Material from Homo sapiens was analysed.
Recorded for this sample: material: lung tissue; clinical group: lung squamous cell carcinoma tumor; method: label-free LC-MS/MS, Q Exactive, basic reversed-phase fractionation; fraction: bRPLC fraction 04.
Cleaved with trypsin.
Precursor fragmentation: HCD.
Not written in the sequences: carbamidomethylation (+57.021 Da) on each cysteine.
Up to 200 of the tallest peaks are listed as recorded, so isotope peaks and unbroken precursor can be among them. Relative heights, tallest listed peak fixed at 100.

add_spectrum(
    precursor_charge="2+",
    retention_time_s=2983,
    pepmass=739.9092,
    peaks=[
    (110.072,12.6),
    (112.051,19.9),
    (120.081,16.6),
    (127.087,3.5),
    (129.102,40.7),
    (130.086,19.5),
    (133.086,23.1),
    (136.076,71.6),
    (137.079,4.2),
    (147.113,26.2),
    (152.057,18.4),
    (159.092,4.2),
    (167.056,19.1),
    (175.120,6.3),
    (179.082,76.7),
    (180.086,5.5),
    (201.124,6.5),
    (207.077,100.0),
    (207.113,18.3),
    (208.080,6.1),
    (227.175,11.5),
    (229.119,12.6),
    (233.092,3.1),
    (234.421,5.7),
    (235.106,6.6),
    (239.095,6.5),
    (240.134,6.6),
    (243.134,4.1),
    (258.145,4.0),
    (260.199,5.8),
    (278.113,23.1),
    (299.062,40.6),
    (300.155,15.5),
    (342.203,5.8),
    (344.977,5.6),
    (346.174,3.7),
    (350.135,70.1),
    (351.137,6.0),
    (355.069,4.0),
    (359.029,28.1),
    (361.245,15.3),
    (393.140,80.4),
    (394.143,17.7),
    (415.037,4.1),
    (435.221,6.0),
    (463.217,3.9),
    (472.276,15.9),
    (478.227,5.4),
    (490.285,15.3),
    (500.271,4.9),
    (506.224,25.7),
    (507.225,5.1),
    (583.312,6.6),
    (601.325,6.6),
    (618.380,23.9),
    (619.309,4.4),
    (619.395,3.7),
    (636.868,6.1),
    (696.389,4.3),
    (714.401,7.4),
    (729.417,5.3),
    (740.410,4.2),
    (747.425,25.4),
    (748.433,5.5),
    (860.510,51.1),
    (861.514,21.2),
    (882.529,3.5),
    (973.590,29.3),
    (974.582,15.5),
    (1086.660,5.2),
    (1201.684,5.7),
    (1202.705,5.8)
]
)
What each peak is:
y1-18: 129.102
y1-17: 130.086
Y immonium: 136.076
Y immonium iso1: 137.079
y1: 147.113
a1: 179.082
a1 iso1: 180.086
int(DL-28): 201.124
b1: 207.077
b1 iso1: 208.080
int(LL): 227.175
int(DL): 229.119
int(EK-18): 240.134
int(LE): 243.134
int(EK): 258.145
y2: 260.199
b2: 278.113
int(ADL): 300.155
int(DLL): 342.203
y3: 361.245
b3: 393.140
b3 iso1: 394.143
y4-18: 472.276
a4: 478.227
y4: 490.285
int(LEKE): 500.271
b4: 506.224
b4 iso1: 507.225
y5: 618.380
b5: 619.309
y11^2: 636.868
y6-18: 729.417
y6: 747.425
y6 iso1: 748.433
y7: 860.510
y7 iso1: 861.514
y8: 973.590
Proposed sequence: (carb)-YADLLLEKETLK
Assignment confidence: very strong, 99%
Calculated monoisotopic mass: 1477.8028 Da | Error: +0.7 ppm | Protein match: Cell division cycle 5-like protein (CDC5L, Q99459) | Residues whose order the peaks leave open: none